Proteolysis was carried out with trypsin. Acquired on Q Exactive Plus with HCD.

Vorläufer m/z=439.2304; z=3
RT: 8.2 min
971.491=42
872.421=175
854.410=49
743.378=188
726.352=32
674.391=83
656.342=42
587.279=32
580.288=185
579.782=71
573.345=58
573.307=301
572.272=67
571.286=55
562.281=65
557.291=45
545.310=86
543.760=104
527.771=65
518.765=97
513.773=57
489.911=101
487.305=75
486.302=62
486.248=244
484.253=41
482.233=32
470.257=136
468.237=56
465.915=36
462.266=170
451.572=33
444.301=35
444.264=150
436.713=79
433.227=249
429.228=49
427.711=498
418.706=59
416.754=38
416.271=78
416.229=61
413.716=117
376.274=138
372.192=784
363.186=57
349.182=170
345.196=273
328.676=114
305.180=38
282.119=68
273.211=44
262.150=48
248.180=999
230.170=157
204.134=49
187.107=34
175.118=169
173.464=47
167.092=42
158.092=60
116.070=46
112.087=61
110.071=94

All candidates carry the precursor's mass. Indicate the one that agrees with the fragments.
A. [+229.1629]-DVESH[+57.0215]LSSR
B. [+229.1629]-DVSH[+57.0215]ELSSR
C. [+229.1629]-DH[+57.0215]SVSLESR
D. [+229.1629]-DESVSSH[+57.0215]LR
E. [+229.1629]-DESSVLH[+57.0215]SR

(A)
Looking at matched b and y ions, we get 20 for A, 16 for B, 8 for C, 7 for D and 7 for E.

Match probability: 0.90
Fragment ions:
* 175.12 = y1
* 262.15 = y2
* 349.18 = y3
* 462.27 = y4
* 656.34 = y5
* 328.68 = y5++
* 743.38 = y6
* 372.19 = y6++
* 872.42 = y7
* 436.71 = y7++
* 971.49 = y8
* 486.25 = y8++
* 345.20 = b1
* 444.26 = b2
* 573.31 = b3
* 854.41 = b5
* 427.71 = b5++
* 484.25 = b6++
* 527.77 = b7++
* 571.29 = b8++
* 158.09 = y1-NH3
* 726.35 = y6-NH3
* 363.19 = y6-H2O++
* 418.71 = b5-H2O++
* 518.77 = b7-H2O++
* 562.28 = b8-H2O++
* 416.27 = a2
* 545.31 = a3
* 433.23 = precursor-H2O+++
* 282.12 = int. SH[+57.0215]
* 482.23 = int. SH[+57.0215]LS
* 110.07 = imm(H)
* 112.09 = imm(R-NH3)
* 230.17 = whole tag